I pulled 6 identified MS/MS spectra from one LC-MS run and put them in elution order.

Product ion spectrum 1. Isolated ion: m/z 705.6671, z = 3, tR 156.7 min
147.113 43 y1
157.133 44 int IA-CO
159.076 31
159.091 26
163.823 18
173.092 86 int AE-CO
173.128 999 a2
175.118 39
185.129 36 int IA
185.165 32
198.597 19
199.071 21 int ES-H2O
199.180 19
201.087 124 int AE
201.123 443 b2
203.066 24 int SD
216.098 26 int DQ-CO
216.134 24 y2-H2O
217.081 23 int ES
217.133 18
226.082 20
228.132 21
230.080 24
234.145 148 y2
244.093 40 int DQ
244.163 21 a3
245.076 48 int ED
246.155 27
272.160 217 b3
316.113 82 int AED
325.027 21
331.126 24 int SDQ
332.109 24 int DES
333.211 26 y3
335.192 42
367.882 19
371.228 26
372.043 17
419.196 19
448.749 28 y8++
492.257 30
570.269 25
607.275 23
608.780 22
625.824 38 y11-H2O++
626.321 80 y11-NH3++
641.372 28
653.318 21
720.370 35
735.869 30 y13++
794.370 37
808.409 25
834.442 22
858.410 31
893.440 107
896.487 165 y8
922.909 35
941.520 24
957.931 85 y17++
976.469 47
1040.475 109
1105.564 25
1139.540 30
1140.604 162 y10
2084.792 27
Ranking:
1. SIAEDESDQPFPHSELVSK (confidence 90%)
Mass error: -0.4 ppm | Explained intensity: 73% | Protein match: SKI-interacting protein SKIP SNW domain-containing protein (TRIADDRAFT_51016, B3SAC1)

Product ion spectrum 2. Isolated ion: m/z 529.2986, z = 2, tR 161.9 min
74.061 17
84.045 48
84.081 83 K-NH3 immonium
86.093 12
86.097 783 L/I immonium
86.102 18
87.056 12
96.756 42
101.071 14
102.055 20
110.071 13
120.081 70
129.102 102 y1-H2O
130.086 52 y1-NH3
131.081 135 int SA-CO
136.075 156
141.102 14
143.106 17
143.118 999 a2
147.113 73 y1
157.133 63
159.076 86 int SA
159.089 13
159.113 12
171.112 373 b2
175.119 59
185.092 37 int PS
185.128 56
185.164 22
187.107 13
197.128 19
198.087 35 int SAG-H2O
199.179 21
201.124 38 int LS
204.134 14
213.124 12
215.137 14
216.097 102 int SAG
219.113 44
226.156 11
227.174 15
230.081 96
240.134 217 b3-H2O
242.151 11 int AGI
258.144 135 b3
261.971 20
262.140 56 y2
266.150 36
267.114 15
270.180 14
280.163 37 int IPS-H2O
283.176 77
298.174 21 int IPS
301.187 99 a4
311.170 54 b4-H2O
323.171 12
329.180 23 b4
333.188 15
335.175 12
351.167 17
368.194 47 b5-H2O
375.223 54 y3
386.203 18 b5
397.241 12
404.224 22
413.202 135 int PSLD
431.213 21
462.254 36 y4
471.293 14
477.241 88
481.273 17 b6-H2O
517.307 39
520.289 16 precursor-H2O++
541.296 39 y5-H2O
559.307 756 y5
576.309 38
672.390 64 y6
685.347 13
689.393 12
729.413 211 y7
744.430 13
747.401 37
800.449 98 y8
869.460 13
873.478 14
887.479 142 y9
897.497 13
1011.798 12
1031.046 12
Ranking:
1. GLSAGIPSLDK (confidence 99%)
Mass error: +1.1 ppm | Explained intensity: 77% | Protein match: Tr-type G domain-containing protein (TRIADDRAFT_37398, B3RSP1)

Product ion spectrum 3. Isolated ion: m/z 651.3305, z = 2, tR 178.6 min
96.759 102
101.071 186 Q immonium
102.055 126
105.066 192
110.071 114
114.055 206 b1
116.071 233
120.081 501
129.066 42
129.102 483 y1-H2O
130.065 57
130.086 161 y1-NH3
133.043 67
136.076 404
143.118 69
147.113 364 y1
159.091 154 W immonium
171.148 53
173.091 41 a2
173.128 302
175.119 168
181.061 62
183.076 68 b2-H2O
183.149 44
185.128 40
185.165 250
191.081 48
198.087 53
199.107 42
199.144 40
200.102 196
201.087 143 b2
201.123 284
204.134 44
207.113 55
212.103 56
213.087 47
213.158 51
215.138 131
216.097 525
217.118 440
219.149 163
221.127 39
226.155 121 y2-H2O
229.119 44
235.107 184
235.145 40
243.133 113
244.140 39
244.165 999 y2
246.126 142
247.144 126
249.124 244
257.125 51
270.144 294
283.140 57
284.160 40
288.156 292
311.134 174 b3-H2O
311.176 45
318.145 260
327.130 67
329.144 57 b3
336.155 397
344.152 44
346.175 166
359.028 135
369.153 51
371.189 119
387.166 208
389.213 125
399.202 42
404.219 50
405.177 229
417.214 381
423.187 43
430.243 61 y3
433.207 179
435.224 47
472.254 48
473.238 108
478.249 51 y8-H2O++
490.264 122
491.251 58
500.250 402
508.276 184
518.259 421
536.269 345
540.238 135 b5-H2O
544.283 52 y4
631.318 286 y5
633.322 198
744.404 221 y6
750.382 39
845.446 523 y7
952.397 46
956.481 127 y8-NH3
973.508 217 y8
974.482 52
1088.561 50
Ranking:
1. (+42.01)-ASQQTISNWPK (confidence 99%)
Mass error: +4.1 ppm | Explained intensity: 30% | Protein match: t-SNARE coiled-coil homology domain-containing protein (TRIADDRAFT_62502, B3SDZ9)

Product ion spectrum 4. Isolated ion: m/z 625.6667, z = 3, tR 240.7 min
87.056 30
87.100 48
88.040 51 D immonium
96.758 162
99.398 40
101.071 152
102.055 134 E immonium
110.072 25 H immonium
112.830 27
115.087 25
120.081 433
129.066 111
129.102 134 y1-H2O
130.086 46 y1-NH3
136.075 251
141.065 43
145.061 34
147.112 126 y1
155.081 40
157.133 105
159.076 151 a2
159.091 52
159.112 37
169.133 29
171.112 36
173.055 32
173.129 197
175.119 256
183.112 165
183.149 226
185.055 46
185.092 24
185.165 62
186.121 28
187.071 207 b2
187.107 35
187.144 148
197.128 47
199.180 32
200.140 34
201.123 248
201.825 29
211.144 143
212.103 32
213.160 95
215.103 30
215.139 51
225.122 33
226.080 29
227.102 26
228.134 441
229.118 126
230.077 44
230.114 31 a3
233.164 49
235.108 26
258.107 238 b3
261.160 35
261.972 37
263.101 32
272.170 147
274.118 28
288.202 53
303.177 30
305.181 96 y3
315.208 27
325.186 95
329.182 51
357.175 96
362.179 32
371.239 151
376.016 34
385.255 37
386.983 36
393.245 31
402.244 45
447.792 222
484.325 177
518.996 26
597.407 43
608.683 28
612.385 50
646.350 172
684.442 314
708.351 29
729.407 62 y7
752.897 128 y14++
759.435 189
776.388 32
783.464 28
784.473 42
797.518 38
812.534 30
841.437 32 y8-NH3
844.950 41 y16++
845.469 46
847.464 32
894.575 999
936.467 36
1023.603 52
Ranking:
1. ADAIGPLEHLEPVIDGTK (confidence 90%)
Mass error: -0.1 ppm | Explained intensity: 16% | Protein match: Uncharacterized protein (TRIADDRAFT_56229, B3RXJ2)
Probable second peptide in the scan: GAVEPISIIVPR, charge 2, m/z 625.88; its peaks: b2 at 129.07, y1 at 175.12, b3 at 228.13, y2 at 272.17, b4 at 357.18, y3 at 371.24, y4 at 484.33, y5 at 597.41, y7 at 797.52, y8 at 894.58

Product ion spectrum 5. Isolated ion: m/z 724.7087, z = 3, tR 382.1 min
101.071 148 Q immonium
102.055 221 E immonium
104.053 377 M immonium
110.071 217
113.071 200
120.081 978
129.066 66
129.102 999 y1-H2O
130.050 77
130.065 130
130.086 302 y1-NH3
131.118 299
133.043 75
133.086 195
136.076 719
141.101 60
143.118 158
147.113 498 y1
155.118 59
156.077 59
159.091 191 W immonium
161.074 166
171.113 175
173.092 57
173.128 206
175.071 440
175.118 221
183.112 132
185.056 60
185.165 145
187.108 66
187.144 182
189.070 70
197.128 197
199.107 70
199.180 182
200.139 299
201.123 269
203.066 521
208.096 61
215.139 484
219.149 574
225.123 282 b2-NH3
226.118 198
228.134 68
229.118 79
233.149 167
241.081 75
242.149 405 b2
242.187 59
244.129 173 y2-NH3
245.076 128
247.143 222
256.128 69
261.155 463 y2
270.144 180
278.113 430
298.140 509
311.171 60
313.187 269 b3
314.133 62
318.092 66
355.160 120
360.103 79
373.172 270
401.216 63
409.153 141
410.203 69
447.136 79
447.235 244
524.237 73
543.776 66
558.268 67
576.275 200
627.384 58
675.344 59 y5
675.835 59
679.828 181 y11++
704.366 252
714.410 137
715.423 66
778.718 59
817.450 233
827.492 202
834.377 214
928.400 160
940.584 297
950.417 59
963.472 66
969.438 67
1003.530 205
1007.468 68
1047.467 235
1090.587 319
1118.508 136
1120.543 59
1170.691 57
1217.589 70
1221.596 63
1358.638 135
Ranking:
1. LQAVLSAMPKEEAEDWLNK (confidence 90%)
Mass error: +5.1 ppm | Explained intensity: 23% | Protein match: Hsp90 chaperone protein kinase-targeting subunit (TRIADDRAFT_32935, B3SC16)
Probable second peptide in the scan: DSLGMSDDEMSSVLKEWNK, charge 3, m/z 724.33; its peaks: b2 at 203.07, b4 at 373.17, y3 at 447.24, y4 at 576.28, y5 at 704.37, y6 at 817.45, y9 at 1090.59

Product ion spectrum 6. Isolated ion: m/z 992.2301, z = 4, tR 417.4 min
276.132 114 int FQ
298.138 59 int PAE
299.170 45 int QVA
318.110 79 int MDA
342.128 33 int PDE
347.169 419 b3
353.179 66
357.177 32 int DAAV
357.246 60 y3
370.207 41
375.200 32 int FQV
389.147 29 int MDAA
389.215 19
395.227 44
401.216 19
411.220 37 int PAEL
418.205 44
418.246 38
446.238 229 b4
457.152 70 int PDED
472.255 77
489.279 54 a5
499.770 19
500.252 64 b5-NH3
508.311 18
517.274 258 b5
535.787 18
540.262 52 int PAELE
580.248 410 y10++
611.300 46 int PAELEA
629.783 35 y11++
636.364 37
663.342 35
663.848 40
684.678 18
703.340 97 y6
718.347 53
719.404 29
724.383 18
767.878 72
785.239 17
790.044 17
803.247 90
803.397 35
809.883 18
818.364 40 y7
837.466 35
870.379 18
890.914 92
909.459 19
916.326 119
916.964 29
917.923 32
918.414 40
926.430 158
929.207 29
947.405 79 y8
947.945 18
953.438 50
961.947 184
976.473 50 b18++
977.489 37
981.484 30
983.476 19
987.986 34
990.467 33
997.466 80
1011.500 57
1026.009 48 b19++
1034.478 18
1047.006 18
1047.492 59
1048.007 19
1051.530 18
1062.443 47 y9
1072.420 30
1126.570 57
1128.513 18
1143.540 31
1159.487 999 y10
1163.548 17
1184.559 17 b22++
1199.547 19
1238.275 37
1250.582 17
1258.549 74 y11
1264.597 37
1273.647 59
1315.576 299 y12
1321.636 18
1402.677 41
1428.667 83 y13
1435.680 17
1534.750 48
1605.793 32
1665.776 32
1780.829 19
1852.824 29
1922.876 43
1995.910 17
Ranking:
1. AFQVAPAELEALLMTHDNVMDAAVIGVPDEDC(+57.02)GELPK (confidence 90%)
Mass error: +0.4 ppm | Explained intensity: 59% | Protein match: Luciferin 4-monooxygenase (TRIADDRAFT_56240, B3RXK3)

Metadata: Organism(s): Trichoplax sp. H2. The sample: material: whole animals. Digest: trypsin. Run on Q Exactive, fragmented with HCD.